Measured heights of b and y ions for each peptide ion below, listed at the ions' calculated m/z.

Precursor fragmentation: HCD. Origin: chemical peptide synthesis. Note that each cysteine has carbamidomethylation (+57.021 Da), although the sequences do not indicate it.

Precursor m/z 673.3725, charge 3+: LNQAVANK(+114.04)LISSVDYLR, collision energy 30
175.119=10 <y1+>
228.134=19 <b2+>
288.203=5 <y2+>
356.193=13 <b3+>
427.230=10 <b4+>
451.266=12 <y3+>
477.262=4 <b8++>
526.298=7 <b5+>
566.293=18 <y4+>
597.336=3 <b6+>
665.362=14 <y5+>
711.391=13 <y11++>
746.910=8 <y12++>
752.394=28 <y6+>
796.444=7 <y13++>
831.962=8 <y14++>
839.426=100 <y7+>
952.510=47 <y8+>
953.516=30 <b8+>
1065.594=17 <y9+>
1066.600=11 <b9+>

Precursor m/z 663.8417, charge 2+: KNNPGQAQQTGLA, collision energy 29
203.139=87 <y2+>
260.160=27 <y3+>
357.188=94 <b3+>
361.208=34 <y4+>
511.262=28 <b5+>
534.265=57 <b10++>
562.776=86 <b11++>
619.318=58 <b12++>
639.321=57 <b6+>
710.358=45 <b7+>
838.417=75 <b8+>
966.475=51 <b9+>
970.495=74 <y10+>
1067.523=44 <b10+>
1124.544=100 <b11+>

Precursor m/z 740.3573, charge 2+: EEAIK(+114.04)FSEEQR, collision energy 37
175.119=13 <y1+>
259.092=28 <b2+>
303.178=25 <y2+>
330.130=22 <b3+>
432.220=15 <y3+>
519.254=7 <y7++>
561.263=10 <y4+>
575.796=2 <y8++>
648.295=50 <y5+>
795.363=100 <y6+>
1037.501=65 <y7+>
1150.585=14 <y8+>
1221.622=11 <y9+>

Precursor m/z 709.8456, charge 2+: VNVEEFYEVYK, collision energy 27
147.113=4 <y1+>
214.119=100 <b2+>
310.176=14 <y2+>
313.187=18 <b3+>
409.245=9 <y3+>
442.230=5 <b4+>
538.287=8 <y4+>
571.272=2 <b5+>
603.290=2 <y9++>
701.350=16 <y5+>
718.341=1 <b6+>
848.419=21 <y6+>
977.461=34 <y7+>
1010.447=1 <b8+>
1106.504=46 <y8+>
1205.573=33 <y9+>
1319.615=7 <y10+>

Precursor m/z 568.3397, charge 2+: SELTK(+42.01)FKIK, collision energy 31
147.113=26 <y1+>
217.082=100 <b2+>
260.197=18 <y2+>
330.166=16 <b3+>
353.237=3 <y5++>
388.292=12 <y3+>
403.760=14 <y6++>
431.214=7 <b4+>
460.302=71 <y7++>
524.824=11 <y8++>
535.360=29 <y4+>
601.319=5 <b5+>
705.466=39 <y5+>
748.388=4 <b6+>
806.513=93 <y6+>
876.483=3 <b7+>
919.598=74 <y7+>
989.567=15 <b8+>
1048.640=2 <y8+>

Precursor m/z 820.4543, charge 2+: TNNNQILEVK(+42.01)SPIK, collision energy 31
147.113=8 <y1+>
216.098=21 <b2+>
330.141=8 <b3+>
357.250=30 <y3+>
444.184=13 <b4+>
444.282=38 <y4+>
572.242=14 <b5+>
614.387=31 <y5+>
685.326=5 <b6+>
713.456=30 <y6+>
842.498=47 <y7+>
955.582=100 <y8+>
1068.666=48 <y9+>
1196.725=15 <y10+>
1310.768=11 <y11+>
1424.811=5 <y12+>